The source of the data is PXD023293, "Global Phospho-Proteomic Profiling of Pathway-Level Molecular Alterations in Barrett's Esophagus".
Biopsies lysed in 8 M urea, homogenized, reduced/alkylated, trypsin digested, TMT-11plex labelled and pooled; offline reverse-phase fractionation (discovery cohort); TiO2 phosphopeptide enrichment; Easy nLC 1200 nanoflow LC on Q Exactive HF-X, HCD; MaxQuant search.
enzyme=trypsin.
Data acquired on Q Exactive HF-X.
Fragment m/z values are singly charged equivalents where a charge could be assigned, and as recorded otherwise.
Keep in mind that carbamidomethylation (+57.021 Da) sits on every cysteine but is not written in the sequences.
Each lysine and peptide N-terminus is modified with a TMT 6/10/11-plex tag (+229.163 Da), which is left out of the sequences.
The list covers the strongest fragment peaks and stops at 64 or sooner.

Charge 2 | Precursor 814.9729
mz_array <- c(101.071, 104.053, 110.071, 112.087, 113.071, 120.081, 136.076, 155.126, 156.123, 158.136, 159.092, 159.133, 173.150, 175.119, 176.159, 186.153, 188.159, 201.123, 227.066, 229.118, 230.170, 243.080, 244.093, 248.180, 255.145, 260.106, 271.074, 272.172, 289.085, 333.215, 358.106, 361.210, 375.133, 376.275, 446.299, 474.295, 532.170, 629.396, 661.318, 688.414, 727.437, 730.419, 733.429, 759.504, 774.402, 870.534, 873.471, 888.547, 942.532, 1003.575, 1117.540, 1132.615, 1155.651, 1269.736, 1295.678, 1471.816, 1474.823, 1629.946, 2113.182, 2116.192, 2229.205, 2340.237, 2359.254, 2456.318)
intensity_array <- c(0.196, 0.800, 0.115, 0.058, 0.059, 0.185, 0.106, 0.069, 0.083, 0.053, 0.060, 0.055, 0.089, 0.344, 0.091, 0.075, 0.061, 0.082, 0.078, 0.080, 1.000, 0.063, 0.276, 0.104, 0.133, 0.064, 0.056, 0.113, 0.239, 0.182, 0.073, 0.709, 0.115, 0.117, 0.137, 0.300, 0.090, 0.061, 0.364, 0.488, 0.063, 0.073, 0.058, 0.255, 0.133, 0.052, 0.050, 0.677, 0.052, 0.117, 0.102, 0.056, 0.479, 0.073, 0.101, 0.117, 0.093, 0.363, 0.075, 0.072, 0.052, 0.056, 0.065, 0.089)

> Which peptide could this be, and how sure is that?
MIPGVVDGVFLPR, 0.99

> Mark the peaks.
intact tag (230.170); M immonium (104.053); b(1) (361.210); y(6) (688.414); y(11) (1155.651); y(1) (175.119); b(2) (474.295); F immonium (120.081); a(1) (333.215); a(2) (446.299); y(2)-NH3 (255.145); y(2) (272.172); b(5) (727.437); R-NH3 immonium (112.087)

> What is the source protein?
Cocaine esterase (CES2, O00748), residues 309 to 321.

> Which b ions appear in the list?
b1, b2 and b5.

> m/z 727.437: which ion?
The peak at m/z 727.437 belongs to b(5), i.e. the first 5 residues (MIPGV), charge 1+.

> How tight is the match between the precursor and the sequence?
The m/z should be 814.9734 in theory, so the error is -0.6 ppm.